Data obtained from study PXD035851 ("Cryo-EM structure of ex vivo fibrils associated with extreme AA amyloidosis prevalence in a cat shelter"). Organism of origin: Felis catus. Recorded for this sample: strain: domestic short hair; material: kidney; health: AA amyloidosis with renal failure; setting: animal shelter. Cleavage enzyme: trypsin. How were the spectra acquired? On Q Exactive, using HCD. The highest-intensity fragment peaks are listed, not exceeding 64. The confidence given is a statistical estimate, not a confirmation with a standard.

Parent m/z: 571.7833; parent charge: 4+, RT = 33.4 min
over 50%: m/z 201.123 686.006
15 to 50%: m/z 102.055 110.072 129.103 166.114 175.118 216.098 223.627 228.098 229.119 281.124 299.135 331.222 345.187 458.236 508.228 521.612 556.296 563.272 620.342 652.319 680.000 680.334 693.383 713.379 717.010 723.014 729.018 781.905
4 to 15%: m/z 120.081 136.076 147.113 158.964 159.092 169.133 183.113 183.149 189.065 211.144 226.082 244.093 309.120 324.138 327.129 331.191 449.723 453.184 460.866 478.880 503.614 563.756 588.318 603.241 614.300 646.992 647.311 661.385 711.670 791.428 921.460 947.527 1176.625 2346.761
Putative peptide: VETNYDHWKPVPEKDDRR
Conf.: very high
Elemental formula: C100H150N30O32 | Backbone bonds with an ion: 13 of 17 | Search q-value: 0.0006 | Protein's organism: Felis catus | Order not shown by the fragments: Y5-D6, P10-V11, P12-E13, K14-D15
Fragment matches: 102.055 -> Imm-E, 110.072 -> Imm-H, 136.076 -> Imm-Y, 159.092 -> Imm-W, 166.114 -> y2++, 175.118 -> y1, 201.123 -> a2, 216.098 -> TN internal, 223.627 -> y3++, 229.119 -> b2, 331.222 -> y2, 345.187 -> y5++, 449.723 -> y7-NH3++, 458.236 -> y7++, 521.612 -> y12+++, 556.296 -> y9++, 614.300 -> y14+++, 620.342 -> y10++, 652.319 -> y15+++, 686.006 -> y16+++, 713.379 -> y11++, 729.018 -> y17+++, 781.905 -> y12++